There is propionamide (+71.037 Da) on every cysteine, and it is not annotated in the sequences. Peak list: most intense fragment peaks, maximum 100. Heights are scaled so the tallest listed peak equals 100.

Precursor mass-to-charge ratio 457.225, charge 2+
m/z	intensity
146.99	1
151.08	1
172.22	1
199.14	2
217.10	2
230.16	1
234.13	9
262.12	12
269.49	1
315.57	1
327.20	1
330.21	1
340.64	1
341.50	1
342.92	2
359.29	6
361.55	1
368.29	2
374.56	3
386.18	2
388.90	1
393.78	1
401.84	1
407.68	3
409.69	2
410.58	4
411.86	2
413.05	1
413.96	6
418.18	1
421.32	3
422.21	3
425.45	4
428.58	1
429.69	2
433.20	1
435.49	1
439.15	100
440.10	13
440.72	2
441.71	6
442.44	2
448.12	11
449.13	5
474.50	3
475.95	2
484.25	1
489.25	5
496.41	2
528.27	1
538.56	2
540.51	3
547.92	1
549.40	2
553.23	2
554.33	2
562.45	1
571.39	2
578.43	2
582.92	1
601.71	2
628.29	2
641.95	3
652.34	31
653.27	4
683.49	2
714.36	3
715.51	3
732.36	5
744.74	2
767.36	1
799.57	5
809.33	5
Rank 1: NFYNIDK
Match confidence: 85%
Alternative assignments: anything else - 15%
Theoretical neutral mass: 912.4341 Da
Share of listed intensity explained: 22%
Cleavages seen: 2 of 6
Organism: Eubacterium maltosivorans
Order not shown by the fragments: N1-F2, N4-K7
Fragment matches: y5 652.34, y2 or b2 262.12, p-18(2+) 448.12, a2 234.13, y4 489.25, y5 isotope 653.27

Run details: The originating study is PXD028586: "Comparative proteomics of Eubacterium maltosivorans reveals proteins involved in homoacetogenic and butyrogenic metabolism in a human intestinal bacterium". Sample from Eubacterium maltosivorans. Sample conditions: material: cells; time: late exponential phase. Proteins were digested with trypsin. Instrument = LTQ Orbitrap; fragmentation = CID. Fragment tolerance: 0.5 m/z.